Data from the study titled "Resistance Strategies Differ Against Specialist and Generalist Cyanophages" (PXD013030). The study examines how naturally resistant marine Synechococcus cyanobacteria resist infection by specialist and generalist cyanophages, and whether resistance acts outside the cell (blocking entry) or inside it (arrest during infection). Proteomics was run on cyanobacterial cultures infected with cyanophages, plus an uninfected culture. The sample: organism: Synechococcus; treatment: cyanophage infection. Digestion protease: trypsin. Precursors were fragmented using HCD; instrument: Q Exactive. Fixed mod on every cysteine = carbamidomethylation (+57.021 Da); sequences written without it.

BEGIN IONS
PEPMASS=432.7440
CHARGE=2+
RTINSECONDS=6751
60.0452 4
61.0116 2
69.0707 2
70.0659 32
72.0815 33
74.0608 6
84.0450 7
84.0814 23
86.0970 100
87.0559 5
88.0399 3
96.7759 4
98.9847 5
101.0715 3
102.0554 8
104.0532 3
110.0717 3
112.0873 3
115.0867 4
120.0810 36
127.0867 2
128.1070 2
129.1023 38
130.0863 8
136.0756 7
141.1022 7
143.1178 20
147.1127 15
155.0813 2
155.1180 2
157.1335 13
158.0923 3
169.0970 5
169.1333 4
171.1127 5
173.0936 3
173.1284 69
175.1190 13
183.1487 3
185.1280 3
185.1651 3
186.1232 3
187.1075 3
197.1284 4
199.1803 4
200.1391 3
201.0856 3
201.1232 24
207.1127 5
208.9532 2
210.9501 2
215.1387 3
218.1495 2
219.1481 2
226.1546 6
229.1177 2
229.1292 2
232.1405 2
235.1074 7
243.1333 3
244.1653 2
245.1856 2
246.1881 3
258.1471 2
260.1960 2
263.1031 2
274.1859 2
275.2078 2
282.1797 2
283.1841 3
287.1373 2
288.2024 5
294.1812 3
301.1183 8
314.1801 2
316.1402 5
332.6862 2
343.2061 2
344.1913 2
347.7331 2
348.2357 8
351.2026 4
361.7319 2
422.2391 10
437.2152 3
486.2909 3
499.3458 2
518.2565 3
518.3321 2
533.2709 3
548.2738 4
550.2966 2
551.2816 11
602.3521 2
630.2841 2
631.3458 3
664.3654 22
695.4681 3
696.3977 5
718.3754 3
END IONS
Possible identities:
1) SLIEAGFK, firm, 99%
Modified residues: none
Chemical formula: C40H65N9O12
Calculated monoisotopic mass: 863.4753 Da
Error: -2.1 ppm
Explained intensity: 54%
Backbone bonds with an ion: 6 of 7
Measured neutral mass: 863.473 Da
Termini: one end was not made by the enzyme
Order not fixed by the main ion series: S1-L2
Labelled peaks: y(1) 147.1127, y(2) 294.1812, y(3) 351.2026, y(4) 422.2391, y(5) 551.2816, y(6) 664.3654, y(6)++ 332.6862, b(2) 201.1232, b(7) 718.3754, y(1)-H2O 129.1023, y(1)-NH3 130.0863, y(5)-H2O 533.2709, a(1) 60.0452, a(2) 173.1284, int. EA-CO 173.0936, int. EA 201.0856, int. IE-CO 215.1387, int. IE 243.1333, E-H2O immonium 84.0450, K-NH3 immonium 84.0814, L/I immonium 86.0970, E immonium 102.0554, F immonium 120.0810